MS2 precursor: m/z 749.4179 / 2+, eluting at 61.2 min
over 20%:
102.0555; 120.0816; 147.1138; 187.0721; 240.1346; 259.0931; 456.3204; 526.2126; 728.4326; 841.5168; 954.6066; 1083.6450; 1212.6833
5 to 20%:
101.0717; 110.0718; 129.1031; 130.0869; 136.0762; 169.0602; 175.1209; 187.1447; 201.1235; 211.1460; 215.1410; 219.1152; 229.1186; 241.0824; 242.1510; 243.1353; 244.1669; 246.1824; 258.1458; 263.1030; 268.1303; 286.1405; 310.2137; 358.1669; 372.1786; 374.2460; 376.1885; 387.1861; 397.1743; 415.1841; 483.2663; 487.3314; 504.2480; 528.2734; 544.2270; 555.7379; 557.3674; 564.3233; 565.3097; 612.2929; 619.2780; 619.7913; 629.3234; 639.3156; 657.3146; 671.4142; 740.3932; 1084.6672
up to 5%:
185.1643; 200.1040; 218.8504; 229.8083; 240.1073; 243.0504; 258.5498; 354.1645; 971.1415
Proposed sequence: EGVEELIGNTPLVK, 99%
Formula: C66H112N16O23 | Mass error: +8.4 ppm | Matched intensity: 72% | Bond coverage: 11 of 13 | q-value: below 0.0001 | Protein: Putative mitochondrial cysteine synthase (MCY1, P53206) | Organism: Saccharomyces cerevisiae | Measured neutral mass: 1496.821 Da
Assignments:
102.0555	a1
129.1031	y1-H2O
130.0869	y1-NH3
147.1138	y1
169.0602	b2-H2O
187.0721	b2
201.1235	VE-CO internal
211.1460	PL internal
215.1410	EL-CO internal
229.1186	VE internal
241.0824	EE-H2O internal
243.1353	EL internal
246.1824	y2
258.1458	a3
259.0931	EE internal
268.1303	b3-H2O
286.1405	b3
310.2137	PLV internal
354.1645	EEL-H2O internal
372.1786	EEL internal
387.1861	a4
397.1743	b4-H2O
415.1841	b4
456.3204	y4
526.2126	b5-H2O
544.2270	b5
557.3674	y5
657.3146	b6
671.4142	y6
728.4326	y7
841.5168	y8
954.6066	y9
1083.6450	y10
1212.6833	y11

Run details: Species of origin: Saccharomyces cerevisiae. Experimental condition: material: mitochondria; genotype: fmp40 deletion; method: Orbitrap Exploris 480, DDA positive mode. Proteins were subjected to digestion with trypsin. The fragmentation method was HCD.